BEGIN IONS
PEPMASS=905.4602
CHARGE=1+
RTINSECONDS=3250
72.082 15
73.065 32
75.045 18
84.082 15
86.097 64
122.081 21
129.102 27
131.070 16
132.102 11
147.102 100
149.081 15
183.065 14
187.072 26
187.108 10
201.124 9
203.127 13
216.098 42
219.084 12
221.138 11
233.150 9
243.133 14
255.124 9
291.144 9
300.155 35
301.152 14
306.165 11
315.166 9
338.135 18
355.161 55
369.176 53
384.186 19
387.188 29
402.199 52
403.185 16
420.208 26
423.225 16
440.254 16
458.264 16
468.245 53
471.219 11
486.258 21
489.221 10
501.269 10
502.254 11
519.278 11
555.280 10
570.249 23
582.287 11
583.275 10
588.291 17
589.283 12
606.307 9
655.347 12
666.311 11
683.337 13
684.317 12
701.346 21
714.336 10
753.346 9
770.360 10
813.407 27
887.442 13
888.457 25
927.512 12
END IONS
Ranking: {"GEISVNTSV": 0.99}
Modified residues: none
Chemical formula: C37H64N10O16
Calculated monoisotopic mass: 904.4502 Da
Bonds covered: 6 of 8
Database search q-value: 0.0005
Protein's organism: Homo sapiens
Neutral mass: 904.453 Da
Order taken from the database: G1-E2, S8-V9
Marked peaks:
- Imm-V, 72.082
- Imm-L/I, 86.097
- b2, 187.072
- y2-H2O, 187.108
- internal-IS, 201.124
- internal-NT, 216.098
- internal-EI, 243.133
- b3, 300.155
- internal-SVN, 301.152
- y3, 306.165
- internal-VNT, 315.166
- b4-H2O, 369.176
- b4, 387.188
- y4-H2O, 402.199
- y4-NH3, 403.185
- y4, 420.208
- a5, 458.264
- b5-H2O, 468.245
- b5, 486.258
- y5-H2O, 501.269
- y5-NH3, 502.254
- y5, 519.278
- b6-H2O, 582.287
- b6-NH3, 583.275
- y6-NH3, 589.283
- y6, 606.307
- b7-H2O, 683.337
- b7-NH3, 684.317
- b7, 701.346
- p-H2O, 887.442

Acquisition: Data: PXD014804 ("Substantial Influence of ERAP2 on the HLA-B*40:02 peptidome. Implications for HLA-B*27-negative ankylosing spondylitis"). Sample source (organism): Homo sapiens. Recorded for this sample: strain: HMy2.C1R transfected with HLA-B*40:02; material: B lymphoblastoid cells; extract: HLA class I-bound peptides (W6/32 immunoaffinity, acid elution). Keep in mind that nobody digested this sample with a protease before measuring it. The peptide ions were fragmented by HCD; the mass spectrometer was Q Exactive.